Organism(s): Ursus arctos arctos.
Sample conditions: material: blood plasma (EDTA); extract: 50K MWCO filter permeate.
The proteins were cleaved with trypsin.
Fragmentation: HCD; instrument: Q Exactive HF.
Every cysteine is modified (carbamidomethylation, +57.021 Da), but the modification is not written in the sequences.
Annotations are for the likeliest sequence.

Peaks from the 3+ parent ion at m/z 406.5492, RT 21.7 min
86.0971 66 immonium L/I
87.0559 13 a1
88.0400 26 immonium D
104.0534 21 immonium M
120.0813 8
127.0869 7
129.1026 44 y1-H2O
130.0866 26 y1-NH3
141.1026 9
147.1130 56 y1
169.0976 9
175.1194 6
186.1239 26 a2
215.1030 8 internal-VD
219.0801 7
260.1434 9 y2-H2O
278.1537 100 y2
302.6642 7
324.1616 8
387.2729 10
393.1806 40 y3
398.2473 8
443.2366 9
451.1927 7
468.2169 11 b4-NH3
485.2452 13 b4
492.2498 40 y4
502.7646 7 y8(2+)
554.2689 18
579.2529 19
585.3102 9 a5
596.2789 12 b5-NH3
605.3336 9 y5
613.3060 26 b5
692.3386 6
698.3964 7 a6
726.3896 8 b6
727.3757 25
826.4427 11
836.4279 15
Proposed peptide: NVRDQLVDMK
ID confidence: 99%
PTMs: none
Formula: C50H88N16O17S
Calculated monoisotopic mass: 1216.6234 Da
Matched intensity: 75%
Residues whose order the peaks leave open: N1-V2, R3-D4